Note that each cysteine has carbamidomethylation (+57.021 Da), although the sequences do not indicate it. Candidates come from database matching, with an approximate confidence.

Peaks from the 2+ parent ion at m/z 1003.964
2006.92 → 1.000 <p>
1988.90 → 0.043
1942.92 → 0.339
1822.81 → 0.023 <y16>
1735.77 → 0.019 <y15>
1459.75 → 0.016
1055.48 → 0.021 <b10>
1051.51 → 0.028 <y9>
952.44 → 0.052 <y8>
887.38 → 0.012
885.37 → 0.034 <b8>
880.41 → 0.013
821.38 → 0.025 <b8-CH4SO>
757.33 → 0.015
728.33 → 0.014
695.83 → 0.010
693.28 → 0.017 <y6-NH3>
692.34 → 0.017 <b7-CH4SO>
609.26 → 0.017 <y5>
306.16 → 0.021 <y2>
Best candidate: IASEM(ox)AHEAVELTSSEMR (0.90)
Backbone bonds with an ion: 7 of 17; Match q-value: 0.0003; Observed mass: 2005.913 Da; Order taken from the database: I1-A2, E4-E8, E11-T13, S14-E16, M17-R18

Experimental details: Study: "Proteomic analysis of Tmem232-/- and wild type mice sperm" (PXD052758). The sample material stems from Mus musculus. Recorded for this sample: material: sperm from caudal epididymis; time: 8 weeks old; multiplexed genotypes: Tmem232 knockout and wild type. Digestion was done with trypsin. Acquisition instrument: timsTOF Pro. Where isotope peaks gave a fragment's charge, it was converted to its singly charged m/z.